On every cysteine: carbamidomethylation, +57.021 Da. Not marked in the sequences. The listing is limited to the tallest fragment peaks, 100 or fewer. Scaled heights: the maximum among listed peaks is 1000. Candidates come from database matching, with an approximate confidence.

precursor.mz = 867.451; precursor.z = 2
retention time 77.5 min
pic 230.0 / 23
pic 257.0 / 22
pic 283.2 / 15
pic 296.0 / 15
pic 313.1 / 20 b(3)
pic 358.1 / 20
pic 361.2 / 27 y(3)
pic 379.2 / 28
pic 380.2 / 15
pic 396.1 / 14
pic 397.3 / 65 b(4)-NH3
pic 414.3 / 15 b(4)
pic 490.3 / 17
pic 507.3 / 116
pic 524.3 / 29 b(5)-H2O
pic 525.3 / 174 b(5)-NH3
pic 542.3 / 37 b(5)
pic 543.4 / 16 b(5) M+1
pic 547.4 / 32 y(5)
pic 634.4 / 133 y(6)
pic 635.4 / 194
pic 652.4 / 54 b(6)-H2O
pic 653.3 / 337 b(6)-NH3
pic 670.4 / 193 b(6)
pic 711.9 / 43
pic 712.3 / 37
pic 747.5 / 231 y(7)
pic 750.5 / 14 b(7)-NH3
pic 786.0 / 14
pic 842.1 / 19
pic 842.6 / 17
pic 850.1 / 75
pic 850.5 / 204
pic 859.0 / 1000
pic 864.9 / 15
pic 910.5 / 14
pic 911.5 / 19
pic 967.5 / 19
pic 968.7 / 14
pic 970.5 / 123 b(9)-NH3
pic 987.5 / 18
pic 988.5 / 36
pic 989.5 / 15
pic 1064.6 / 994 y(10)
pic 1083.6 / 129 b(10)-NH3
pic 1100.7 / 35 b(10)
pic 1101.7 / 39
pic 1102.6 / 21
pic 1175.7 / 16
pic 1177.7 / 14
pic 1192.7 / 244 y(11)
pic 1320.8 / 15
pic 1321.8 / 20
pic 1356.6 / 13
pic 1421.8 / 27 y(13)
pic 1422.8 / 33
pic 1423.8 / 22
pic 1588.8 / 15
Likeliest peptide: QLATQQPGYISGETLK (99%)
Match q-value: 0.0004
Protein match: Antibiotic biosynthesis monooxygenase (dsmv_1970, S7TWR3)
Location: 28-43
Protein's organism: Desulfococcus multivorans
Precursor neutral mass: 1732.887 Da
Order taken from the database: Q1-A3, P7-Y9, G12-E13, T14-K16

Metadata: The biological source of the sample is Desulfococcus multivorans DSM 2059. Proteogenomic study of how Desulfobacteraceae sulfate-reducing bacteria achieve nutritional versatility. Desulfococcus multivorans 1be1 was grown on many single substrates (17 conditions), and whole-cell soluble proteomes from three biological replicates per substrate were profiled by shotgun LC-MS/MS to find substrate-specific and constitutive proteins. The sample: strain: 1be1 (DSM 2059); material: cells; extract: whole-cell lysate, tryptic digest (soluble proteins, shotgun). Peptides were generated by digestion with trypsin. Which instrument? Bruker Daltonics amaZon series. Fragment masses are of low resolution, good to about 0.5 m/z.